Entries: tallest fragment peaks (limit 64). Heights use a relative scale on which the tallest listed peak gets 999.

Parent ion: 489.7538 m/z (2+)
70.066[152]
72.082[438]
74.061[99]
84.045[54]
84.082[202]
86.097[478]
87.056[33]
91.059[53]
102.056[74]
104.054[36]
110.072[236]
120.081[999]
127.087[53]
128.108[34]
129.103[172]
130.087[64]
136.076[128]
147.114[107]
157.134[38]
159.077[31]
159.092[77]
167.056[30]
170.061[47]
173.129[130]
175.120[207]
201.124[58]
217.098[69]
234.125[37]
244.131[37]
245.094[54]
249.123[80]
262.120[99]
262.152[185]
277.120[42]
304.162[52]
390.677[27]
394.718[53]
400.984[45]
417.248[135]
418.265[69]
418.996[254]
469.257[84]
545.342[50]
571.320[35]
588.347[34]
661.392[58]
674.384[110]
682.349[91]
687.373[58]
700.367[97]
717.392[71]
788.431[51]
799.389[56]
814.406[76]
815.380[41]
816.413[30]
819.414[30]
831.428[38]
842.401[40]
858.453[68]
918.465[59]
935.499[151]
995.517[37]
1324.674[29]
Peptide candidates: {"FNEK[Carbamyl]LER": 0.90}
Monoisotopic mass: 977.4930 Da | Mass error: +0.0 ppm | Share of listed intensity explained: 39% | Bond coverage: 6 of 6 | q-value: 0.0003 | Precursor neutral mass: 977.493 Da
Peak annotations: 84.045 [E-H2O immonium] | 86.097 [L/I immonium] | 87.056 [N immonium] | 102.056 [E immonium] | 120.081 [F immonium] | 175.120 [y(1)] | 234.125 [a(2)] | 245.094 [b(2)-NH3] | 262.120 [b(2)] | 304.162 [y(2)] | 417.248 [y(3)] | 571.320 [y(4)-NH3] | 588.347 [y(4)] | 700.367 [y(5)-NH3] | 717.392 [y(5)] | 814.406 [y(6)-NH3] | 831.428 [y(6)]

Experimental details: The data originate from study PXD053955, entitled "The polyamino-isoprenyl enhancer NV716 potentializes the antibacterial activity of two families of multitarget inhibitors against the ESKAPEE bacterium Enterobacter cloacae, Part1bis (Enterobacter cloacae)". The sample comes from Enterobacter cloacae. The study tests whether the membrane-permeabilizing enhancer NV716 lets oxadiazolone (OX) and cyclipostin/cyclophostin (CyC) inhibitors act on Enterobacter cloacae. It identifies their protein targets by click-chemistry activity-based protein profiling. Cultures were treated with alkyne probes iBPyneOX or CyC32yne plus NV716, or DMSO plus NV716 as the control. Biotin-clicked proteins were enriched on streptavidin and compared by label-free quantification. Conditions of this sample: strain: ATCC 23355; material: cell lysate; extract: streptavidin enrichment of click-labelled proteins. Protein cleavage by trypsin. What were the spectra measured on? Q Exactive Plus. Fragment m/z values are singly charged equivalents where a charge could be assigned, and as recorded otherwise.